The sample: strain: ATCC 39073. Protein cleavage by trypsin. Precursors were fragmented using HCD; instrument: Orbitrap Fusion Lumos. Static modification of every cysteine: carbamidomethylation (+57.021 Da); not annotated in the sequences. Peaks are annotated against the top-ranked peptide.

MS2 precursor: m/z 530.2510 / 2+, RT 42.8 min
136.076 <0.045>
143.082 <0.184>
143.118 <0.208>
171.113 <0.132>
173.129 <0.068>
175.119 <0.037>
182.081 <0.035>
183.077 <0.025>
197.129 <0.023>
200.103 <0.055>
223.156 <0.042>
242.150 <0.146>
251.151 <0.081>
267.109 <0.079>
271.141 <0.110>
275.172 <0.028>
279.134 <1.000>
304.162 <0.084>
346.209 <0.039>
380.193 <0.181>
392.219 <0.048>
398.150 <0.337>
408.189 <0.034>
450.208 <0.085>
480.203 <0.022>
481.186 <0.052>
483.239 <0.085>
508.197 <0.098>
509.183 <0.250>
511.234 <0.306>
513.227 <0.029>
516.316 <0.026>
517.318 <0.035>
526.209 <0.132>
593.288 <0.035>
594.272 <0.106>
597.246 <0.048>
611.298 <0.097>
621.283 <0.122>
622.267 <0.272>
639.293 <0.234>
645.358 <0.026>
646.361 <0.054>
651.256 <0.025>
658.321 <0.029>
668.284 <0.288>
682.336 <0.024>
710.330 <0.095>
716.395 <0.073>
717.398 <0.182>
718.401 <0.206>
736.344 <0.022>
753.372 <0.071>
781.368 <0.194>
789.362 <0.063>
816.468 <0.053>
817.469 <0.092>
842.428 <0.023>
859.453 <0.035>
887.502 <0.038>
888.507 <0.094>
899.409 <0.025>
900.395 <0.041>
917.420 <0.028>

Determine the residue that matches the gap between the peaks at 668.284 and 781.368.
The match is leucine or isoleucine (L/I): gap 113.084, residue mass 113.084.

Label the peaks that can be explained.
y1 +Y: 182.081
y2 +P: 279.134
y3 +I: 392.219
y5 +EH: 658.321
y6 +M: 789.362
y7 +Q: 917.420
b2 +AA: 143.082
b3 +Q: 271.141
b6 +MEH: 668.284
b7 +I: 781.368
y7-H2O: 899.409
y7-NH3: 900.395
y7-H2O++: 450.208
b6-NH3: 651.256
a7: 753.372
internal-EHI: 380.193
internal-MEH: 398.150
internal-MEHI: 511.234
internal-QMEH: 526.209
imm. Y: 136.076

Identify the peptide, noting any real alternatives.
AAQMEHIPY, 0.99